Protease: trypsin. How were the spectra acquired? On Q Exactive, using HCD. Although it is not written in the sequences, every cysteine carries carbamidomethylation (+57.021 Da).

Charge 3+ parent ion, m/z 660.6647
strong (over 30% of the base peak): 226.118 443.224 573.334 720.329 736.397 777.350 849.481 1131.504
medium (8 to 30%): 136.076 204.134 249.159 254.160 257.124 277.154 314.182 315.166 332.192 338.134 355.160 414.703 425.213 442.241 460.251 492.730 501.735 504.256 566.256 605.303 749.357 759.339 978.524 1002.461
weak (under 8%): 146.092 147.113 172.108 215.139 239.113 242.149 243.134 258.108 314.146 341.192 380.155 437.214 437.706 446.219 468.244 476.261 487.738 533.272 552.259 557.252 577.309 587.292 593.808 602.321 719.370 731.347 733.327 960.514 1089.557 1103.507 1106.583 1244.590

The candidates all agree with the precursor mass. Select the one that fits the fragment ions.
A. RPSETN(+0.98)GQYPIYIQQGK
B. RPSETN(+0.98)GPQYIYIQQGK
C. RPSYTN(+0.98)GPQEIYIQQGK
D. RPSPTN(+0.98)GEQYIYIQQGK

Answer: C (RPSYTN(+0.98)GPQEIYIQQGK). For the b and y ions, the match counts are 12 for A, 12 for B, 22 for C and 12 for D.

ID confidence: 99%
Interpreted peaks: 777.350 -> b7, 736.397 -> y6, 720.329 -> b6, 573.334 -> y5, 1131.504 -> b10, 849.481 -> y7, 443.224 -> y4-17, 226.118 -> int(PQ), 332.192 -> y3, 566.256 -> b10^2, 460.251 -> y4, 136.076 -> imm. Y, 978.524 -> y8, 605.303 -> b5, 1002.461 -> b9, 249.159 -> int(IY-28), 314.182 -> y3-18, 759.339 -> b7-18, 501.735 -> b9^2, 749.357 -> a7, 315.166 -> y3-17, 277.154 -> int(IY), 257.124 -> int(QQ), 355.160 -> int(PQE), 504.256 -> b4, 442.241 -> y4-18, 492.730 -> b9-18^2, 204.134 -> y2, 254.160 -> b2, 437.706 -> b8^2, 593.808 -> y10-17^2, 557.252 -> b10-18^2, 242.149 -> int(IQ), 587.292 -> b5-18, 1244.590 -> b11, 1103.507 -> a10, 577.309 -> a5, 1089.557 -> y9-17, 960.514 -> y8-18, 602.321 -> y10^2, 215.139 -> int(EI-28), 243.134 -> int(EI), 147.113 -> y1, 258.108 -> int(QE), 476.261 -> a4, 341.192 -> b3, 314.146 -> int(QQG), 719.370 -> y6-17, 1106.583 -> y9, 533.272 -> int(YIQQ), 468.244 -> int(PQEI)